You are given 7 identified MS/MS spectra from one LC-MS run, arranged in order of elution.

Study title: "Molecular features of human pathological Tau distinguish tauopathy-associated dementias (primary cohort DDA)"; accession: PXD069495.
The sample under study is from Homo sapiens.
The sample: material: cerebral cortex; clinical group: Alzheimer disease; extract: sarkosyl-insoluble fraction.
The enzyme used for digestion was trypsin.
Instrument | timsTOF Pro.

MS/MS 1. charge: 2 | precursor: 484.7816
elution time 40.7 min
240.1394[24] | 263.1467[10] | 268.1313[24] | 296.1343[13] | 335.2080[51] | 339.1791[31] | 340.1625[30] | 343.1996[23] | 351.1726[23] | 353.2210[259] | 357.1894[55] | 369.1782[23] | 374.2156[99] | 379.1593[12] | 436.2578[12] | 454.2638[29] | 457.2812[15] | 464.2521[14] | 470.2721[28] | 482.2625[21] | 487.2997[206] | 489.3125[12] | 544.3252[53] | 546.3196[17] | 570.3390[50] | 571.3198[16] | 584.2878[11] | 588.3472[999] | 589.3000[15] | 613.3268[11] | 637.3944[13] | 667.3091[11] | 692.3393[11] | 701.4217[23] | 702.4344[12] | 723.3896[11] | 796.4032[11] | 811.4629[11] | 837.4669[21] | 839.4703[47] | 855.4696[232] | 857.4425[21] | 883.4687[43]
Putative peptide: ID[Dehydrated]GITIQAR
Confidence in the match: 0.85
Modified residues: dehydration on D2 | Bonds covered: 5 of 8 | Species: Homo sapiens | Order not shown by the fragments: D2-G3, Q7-R9
Matched peaks: 268.1313 [b(3)], 343.1996 [TIQ internal], 357.1894 [y(3)-NH3], 369.1782 [D[Dehydrated]GIT internal], 374.2156 [y(3)], 454.2638 [a(5)], 464.2521 [b(5)-H2O], 470.2721 [y(4)-NH3], 482.2625 [b(5)], 487.2997 [y(4)], 570.3390 [y(5)-H2O], 571.3198 [y(5)-NH3], 588.3472 [y(5)], 837.4669 [y(8)-H2O], 855.4696 [y(8)]

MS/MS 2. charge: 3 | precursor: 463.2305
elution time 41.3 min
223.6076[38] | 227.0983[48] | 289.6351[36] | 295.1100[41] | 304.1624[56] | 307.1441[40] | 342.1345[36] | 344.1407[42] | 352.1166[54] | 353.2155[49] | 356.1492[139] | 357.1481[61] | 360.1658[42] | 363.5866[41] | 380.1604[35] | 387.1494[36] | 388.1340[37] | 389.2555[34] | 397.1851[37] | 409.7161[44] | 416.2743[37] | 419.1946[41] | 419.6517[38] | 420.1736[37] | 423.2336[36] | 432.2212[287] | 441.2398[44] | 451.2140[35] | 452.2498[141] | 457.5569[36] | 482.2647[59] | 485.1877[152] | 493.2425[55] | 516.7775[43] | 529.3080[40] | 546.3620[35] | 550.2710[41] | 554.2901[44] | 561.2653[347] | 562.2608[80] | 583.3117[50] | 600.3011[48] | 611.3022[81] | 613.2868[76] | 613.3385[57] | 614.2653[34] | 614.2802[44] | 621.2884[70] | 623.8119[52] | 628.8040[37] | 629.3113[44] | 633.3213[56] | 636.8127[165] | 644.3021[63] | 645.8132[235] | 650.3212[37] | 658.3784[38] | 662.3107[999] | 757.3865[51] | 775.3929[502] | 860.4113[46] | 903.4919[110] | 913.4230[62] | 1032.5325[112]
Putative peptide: PEEEKLTEQER
Confidence in the match: 0.99
Modified residues: none | Bonds covered: 8 of 10 | Species: Homo sapiens | Cleavage: one end was not made by the enzyme | Order not shown by the fragments: E10-R11
Matched peaks: 304.1624 [y(2)], 307.1441 [b(5)²⁺], 356.1492 [b(3)], 387.1494 [EQE internal], 388.1340 [EEE internal], 432.2212 [y(3)], 452.2498 [y(7)²⁺], 457.5569 [precursor-NH3³⁺], 485.1877 [b(4)], 516.7775 [y(8)²⁺], 561.2653 [y(4)], 613.2868 [b(5)], 636.8127 [y(10)-H2O²⁺], 644.3021 [y(5)-H2O], 645.8132 [y(10)²⁺], 662.3107 [y(5)], 757.3865 [y(6)-H2O], 775.3929 [y(6)], 903.4919 [y(7)], 1032.5325 [y(8)]

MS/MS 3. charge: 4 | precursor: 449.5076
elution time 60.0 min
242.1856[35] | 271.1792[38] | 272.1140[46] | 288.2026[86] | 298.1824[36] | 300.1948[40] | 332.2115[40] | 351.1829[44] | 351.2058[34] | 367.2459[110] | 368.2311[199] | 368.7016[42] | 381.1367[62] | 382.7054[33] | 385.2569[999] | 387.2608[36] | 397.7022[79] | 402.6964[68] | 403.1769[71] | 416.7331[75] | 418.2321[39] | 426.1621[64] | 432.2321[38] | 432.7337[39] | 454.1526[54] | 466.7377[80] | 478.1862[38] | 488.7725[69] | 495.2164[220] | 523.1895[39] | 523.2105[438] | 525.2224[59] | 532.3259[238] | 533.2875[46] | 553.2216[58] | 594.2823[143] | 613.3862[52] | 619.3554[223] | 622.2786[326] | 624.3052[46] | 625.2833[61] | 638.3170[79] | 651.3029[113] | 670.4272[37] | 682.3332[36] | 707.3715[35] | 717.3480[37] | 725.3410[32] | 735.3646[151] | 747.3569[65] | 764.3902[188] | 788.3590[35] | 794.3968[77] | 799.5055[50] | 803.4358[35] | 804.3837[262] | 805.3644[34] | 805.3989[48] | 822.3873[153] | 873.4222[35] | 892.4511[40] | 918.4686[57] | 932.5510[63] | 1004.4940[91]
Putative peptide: IKPC[Propionamide]NHVLSLSFPIR
Confidence in the match: 0.99
Modified residues: propionamide on C4 | Bonds covered: 8 of 14 | Cleavage: one end was not made by the enzyme | Order not shown by the fragments: I1-K2, P3-H6, S9-L10, I14-R15
Matched peaks: 242.1856 [b(2)], 271.1792 [y(2)-NH3], 288.2026 [y(2)], 367.2459 [y(3)-H2O], 368.2311 [y(3)-NH3], 385.2569 [y(3)], 432.2321 [b(7)²⁺], 432.7337 [b(7)²⁺ isotope], 488.7725 [b(8)²⁺], 523.2105 [PC[Propionamide]NH internal], 525.2224 [C[Propionamide]NHV internal], 532.3259 [y(4)], 619.3554 [y(5)], 622.2786 [PC[Propionamide]NHV internal], 735.3646 [PC[Propionamide]NHVL internal], 747.3569 [b(6)-NH3], 764.3902 [b(6)], 932.5510 [y(8)]

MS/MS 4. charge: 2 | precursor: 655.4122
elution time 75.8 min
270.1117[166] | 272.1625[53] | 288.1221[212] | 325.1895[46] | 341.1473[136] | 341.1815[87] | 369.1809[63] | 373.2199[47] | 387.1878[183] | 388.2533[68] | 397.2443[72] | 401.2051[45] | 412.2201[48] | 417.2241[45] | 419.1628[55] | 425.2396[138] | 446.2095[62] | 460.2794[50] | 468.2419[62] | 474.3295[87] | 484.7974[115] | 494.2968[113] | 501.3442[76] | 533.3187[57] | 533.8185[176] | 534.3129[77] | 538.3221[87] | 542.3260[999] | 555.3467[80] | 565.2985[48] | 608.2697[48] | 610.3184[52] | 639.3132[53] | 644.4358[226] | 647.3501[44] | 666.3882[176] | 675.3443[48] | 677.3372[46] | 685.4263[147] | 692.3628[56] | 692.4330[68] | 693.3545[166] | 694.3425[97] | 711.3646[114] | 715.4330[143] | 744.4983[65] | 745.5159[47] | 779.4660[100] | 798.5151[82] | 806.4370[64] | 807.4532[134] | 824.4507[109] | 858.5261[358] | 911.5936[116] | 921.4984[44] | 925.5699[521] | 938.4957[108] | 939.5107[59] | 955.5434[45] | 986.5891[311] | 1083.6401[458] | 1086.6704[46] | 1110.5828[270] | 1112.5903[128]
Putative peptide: IIPQDVGLTILK
Confidence in the match: 0.85
Modified residues: none | Bonds covered: 5 of 11 | Species: Homo sapiens | Cleavage: one end was not made by the enzyme | Order not shown by the fragments: D5-V6, G7-L8, T9-K12
Matched peaks: 272.1625 [GLT internal], 341.1473 [PQD internal], 474.3295 [y(4)], 484.7974 [y(9)-H2O²⁺], 533.3187 [y(10)-H2O²⁺], 533.8185 [y(10)-NH3²⁺], 542.3260 [y(10)²⁺], 610.3184 [PQDVGL internal], 644.4358 [y(6)], 666.3882 [b(6)], 858.5261 [y(8)], 986.5891 [y(9)], 1083.6401 [y(10)]

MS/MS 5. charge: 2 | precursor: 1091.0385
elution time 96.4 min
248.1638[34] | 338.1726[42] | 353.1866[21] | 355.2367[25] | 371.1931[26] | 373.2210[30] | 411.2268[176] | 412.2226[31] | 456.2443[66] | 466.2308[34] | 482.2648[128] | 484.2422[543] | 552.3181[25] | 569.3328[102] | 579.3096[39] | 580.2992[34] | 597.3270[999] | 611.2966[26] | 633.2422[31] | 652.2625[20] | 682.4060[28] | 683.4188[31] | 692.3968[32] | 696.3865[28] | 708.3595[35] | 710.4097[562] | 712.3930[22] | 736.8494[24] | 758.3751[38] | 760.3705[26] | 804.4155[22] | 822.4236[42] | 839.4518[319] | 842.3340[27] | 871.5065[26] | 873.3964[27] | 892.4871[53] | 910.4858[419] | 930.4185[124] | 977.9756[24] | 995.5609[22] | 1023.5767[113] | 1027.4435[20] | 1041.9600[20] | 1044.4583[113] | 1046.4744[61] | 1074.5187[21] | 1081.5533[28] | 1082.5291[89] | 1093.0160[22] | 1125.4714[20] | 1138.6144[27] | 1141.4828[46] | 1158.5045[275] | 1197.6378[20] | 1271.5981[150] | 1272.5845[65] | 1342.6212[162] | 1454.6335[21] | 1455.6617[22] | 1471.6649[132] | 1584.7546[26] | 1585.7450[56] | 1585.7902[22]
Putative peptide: [Delta:H(2)C(2)]-VTEQLIEAINNGDFEAYTK
Confidence in the match: 0.90
Modified residues: an acetaldehyde adduct on the N-terminus | Bonds covered: 15 of 18 | Species: Homo sapiens | Order not shown by the fragments: V1-T2, E3-Q4, T18-K19
Matched peaks: 248.1638 [y(2)], 338.1726 [b(3)-H2O], 355.2367 [QLI internal], 371.1931 [EQL internal], 411.2268 [y(3)], 456.2443 [a(4)], 466.2308 [b(4)-H2O], 482.2648 [y(4)], 484.2422 [b(4)], 569.3328 [a(5)], 579.3096 [b(5)-H2O], 580.2992 [b(5)-NH3], 597.3270 [b(5)], 611.2966 [y(5)], 692.3968 [b(6)-H2O], 710.4097 [b(6)], 758.3751 [y(6)], 822.4236 [b(7)-NH3], 839.4518 [b(7)], 873.3964 [y(7)], 892.4871 [b(8)-H2O], 910.4858 [b(8)], 930.4185 [y(8)], 977.9756 [y(17)²⁺], 1023.5767 [b(9)], 1027.4435 [y(9)-NH3], 1044.4583 [y(9)], 1082.5291 [precursor-NH3²⁺], 1141.4828 [y(10)-NH3], 1158.5045 [y(10)], 1271.5981 [y(11)], 1342.6212 [y(12)], 1454.6335 [y(13)-NH3], 1471.6649 [y(13)], 1584.7546 [y(14)]

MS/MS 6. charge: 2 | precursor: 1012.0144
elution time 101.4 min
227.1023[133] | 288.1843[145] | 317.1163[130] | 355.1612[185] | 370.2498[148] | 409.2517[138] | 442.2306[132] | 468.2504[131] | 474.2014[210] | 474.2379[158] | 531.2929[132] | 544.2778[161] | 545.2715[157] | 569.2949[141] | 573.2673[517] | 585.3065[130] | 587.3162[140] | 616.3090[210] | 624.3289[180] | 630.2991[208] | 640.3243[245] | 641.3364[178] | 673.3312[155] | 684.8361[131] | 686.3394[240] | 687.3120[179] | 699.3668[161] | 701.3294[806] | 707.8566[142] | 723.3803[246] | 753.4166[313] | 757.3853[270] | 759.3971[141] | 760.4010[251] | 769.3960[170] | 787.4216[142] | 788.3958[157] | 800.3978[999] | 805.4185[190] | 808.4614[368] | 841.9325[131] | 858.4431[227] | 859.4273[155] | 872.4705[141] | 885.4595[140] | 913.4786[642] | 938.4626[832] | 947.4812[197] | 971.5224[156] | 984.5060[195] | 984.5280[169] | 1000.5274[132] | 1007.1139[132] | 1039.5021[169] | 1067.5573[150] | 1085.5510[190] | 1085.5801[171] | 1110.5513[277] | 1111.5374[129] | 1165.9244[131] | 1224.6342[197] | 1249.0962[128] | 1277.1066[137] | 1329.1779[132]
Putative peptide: AC[Propionamide]LDVGAVIATPEQLFAAY
Confidence in the match: 0.90
Modified residues: propionamide on C2 | Bonds covered: 8 of 18 | Species: Homo sapiens | Cleavage: one end was not made by the enzyme | Order not shown by the fragments: A1-D4, P12-Y19
Matched peaks: 355.1612 [PEQ internal], 474.2014 [b(4)], 545.2715 [a(5)], 573.2673 [b(5)], 630.2991 [b(6)], 673.3312 [a(7)], 701.3294 [b(7)], 800.3978 [b(8)], 913.4786 [b(9)], 938.4626 [y(8)], 984.5280 [b(10)], 1039.5021 [y(9)], 1067.5573 [b(11)-H2O], 1085.5801 [b(11)], 1110.5513 [y(10)]

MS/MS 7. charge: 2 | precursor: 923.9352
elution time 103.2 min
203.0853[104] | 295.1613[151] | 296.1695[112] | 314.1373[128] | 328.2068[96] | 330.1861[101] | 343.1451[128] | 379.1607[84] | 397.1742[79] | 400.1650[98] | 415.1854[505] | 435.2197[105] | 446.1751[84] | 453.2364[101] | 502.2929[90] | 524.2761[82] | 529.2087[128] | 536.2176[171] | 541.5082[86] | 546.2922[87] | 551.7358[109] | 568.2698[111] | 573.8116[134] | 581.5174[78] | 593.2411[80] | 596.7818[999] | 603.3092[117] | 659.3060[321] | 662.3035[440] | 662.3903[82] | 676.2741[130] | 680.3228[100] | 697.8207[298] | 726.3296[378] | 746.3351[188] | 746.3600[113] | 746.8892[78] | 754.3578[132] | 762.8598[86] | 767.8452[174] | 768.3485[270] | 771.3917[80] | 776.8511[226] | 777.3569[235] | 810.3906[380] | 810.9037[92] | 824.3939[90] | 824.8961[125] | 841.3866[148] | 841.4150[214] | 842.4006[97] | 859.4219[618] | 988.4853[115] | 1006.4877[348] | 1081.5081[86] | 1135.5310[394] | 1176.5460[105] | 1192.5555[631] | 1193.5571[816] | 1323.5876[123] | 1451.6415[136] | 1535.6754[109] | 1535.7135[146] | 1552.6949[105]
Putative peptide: TPDTPFSLFEGMAGTIY
Confidence in the match: 0.90
Other contenders: PTDTPFSLFEGMAGTIY (prob. 0.05)
The order of two neighbouring residues is in doubt.
Modified residues: none | Bonds covered: 12 of 16 | Species: Homo sapiens | Cleavage: one end was not made by the enzyme | Order not shown by the fragments: T1-D3, P5-F6, I16-Y17
Matched peaks, taking the likeliest candidate: 295.1613 [y(2)], 314.1373 [b(3)], 397.1742 [b(4)-H2O], 415.1854 [b(4)], 435.2197 [y(4)-H2O], 453.2364 [y(4)], 524.2761 [y(5)], 659.3060 [b(6)], 746.3351 [b(7)], 841.3866 [y(8)], 841.4150 [b(8)-H2O], 859.4219 [b(8)], 988.4853 [b(9)-H2O], 1006.4877 [b(9)], 1135.5310 [b(10)], 1192.5555 [b(11)], 1193.5571 [b(11) isotope], 1323.5876 [b(12)], 1451.6415 [b(14)], 1552.6949 [b(15)]